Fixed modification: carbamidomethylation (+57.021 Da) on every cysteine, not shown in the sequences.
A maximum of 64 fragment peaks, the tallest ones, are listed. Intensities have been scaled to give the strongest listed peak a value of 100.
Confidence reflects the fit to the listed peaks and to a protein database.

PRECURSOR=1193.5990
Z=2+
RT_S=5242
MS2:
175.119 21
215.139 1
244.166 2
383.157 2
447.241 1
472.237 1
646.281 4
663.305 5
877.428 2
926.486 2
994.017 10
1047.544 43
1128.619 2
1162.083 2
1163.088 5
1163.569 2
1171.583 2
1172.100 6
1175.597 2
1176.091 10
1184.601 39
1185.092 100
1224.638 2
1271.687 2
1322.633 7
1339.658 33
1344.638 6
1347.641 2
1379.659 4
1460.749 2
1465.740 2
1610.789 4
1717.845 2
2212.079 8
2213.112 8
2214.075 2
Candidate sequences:
#1 QAAELRQELANDGITITNTGDR, fairly confident, 90%
Molecular formula: C97H164N32O38; Error: -2.1 ppm; Share of listed intensity explained: 84%; Bonds covered: 10 of 21; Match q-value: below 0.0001; Protein: OmpA domain protein (SPO3576, Q5LMI7); Position in protein: 85-106
Fragment matches: 175.119 = y1, 215.139 = IT internal, 383.157 = b4-NH3, 646.281 = y6-NH3, 663.305 = y6, 877.428 = y8, 926.486 = b8, 994.017 = y18^2+, 1047.544 = y10, 1184.601 = precursor-H2O^2+, 1185.092 = precursor-NH3^2+, 1224.638 = b11, 1322.633 = b12-NH3, 1339.658 = b12, 1347.641 = y13, 1379.659 = b13-NH3, 1460.749 = y14, 1610.789 = b15, 1717.845 = y16, 2212.079 = b21

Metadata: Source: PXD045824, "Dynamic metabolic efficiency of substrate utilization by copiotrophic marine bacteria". The study's record names Alteromonas macleodii and Ruegeria pomeroyi DSS-3. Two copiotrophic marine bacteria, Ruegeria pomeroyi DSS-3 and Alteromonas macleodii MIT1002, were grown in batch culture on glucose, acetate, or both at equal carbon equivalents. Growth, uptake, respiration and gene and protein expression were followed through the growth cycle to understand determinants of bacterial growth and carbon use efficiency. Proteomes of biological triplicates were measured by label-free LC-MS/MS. Conditions of this sample: strain: DSS-3; material: cells; medium: acetate. The digest was prepared with trypsin. Instrument = Orbitrap Fusion.